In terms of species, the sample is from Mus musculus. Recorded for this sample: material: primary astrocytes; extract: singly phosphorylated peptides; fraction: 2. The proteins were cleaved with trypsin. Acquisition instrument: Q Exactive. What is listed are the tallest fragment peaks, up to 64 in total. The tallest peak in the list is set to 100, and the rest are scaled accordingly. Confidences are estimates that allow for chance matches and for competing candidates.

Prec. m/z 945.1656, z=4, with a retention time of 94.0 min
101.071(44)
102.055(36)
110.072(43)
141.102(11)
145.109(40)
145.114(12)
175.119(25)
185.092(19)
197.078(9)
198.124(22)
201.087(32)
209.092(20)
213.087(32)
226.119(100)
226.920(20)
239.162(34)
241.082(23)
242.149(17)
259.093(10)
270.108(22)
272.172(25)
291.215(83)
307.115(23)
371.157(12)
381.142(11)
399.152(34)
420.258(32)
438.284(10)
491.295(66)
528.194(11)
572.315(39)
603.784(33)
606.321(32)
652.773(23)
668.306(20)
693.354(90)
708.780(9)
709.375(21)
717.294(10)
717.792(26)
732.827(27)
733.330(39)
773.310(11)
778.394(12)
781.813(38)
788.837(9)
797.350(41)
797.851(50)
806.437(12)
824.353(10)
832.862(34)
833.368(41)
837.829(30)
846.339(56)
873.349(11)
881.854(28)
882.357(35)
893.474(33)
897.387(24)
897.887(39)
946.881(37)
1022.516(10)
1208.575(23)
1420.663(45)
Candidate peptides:
#1 [iTRAQ4plex]-LQGEHS[Phospho]QNGEEEEAEIQPQPDGEESISDAEK[iTRAQ4plex] (prob. 99%)
PTMs: an iTRAQ 4-plex tag on the N-terminus, phosphorylation on S6 and an iTRAQ 4-plex tag on K31
Theoretical neutral mass: 3776.6418 Da
Mass error: -2.2 ppm
Explained intensity: 84%
Cleavages seen: 17 of 30
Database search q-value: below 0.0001
Protein: RILP-like protein 1 (Rilpl1, Q9JJC6)
Location: 254-284
Precursor neutral mass: 3776.633 Da
Residues the ladder does not order: L1-E4, S6-E10, E15-Q19, P20-D21, G22-E23
Fragment matches:
101.071(44) imm. Q
102.055(36) imm. E
110.072(43) imm. H
141.102(11) ?
145.109(40) cleaved tag
145.114(12) ?
175.119(25) ?
185.092(19) int(PD-CO)
197.078(9) ?
198.124(22) int(QP-CO)
201.087(32) int(EA)
209.092(20) ?
213.087(32) int(PD)
226.119(100) int(QP)
226.920(20) ?
239.162(34) ?
241.082(23) int(EE-H2O)
242.149(17) int(IQ)
259.093(10) int(EE)
270.108(22) int(PDG)
272.172(25) ?
291.215(83) y1
307.115(23) ?
371.157(12) ?
381.142(11) ?
399.152(34) int(PDGE)
420.258(32) y2
438.284(10) ?
491.295(66) y3
528.194(11) int(PDGEE)
572.315(39) b4
603.784(33) b10-H3PO4^2+
606.321(32) y4
652.773(23) b10^2+
668.306(20) b11-H3PO4^2+
693.354(90) y5
708.780(9) b11-NH3^2+
709.375(21) b5
717.294(10) b11^2+
717.792(26) ?
732.827(27) b12-H3PO4^2+
733.330(39) b12-H3PO4^2+ M+1
773.310(11) ?
778.394(12) b6-H3PO4
781.813(38) b12^2+
788.837(9) ?
797.350(41) b13-H3PO4^2+
797.851(50) b13-H3PO4^2+ M+1
806.437(12) y6
824.353(10) ?
832.862(34) b14-H3PO4^2+
833.368(41) b14-H3PO4^2+ M+1
837.829(30) b13-NH3^2+
846.339(56) b13^2+
873.349(11) b14-NH3^2+
881.854(28) b14^2+
882.357(35) b14^2+ M+1
893.474(33) y7
897.387(24) b15-H3PO4^2+
897.887(39) b15-H3PO4^2+ M+1
946.881(37) ?
1022.516(10) y8
1208.575(23) y10
1420.663(45) y12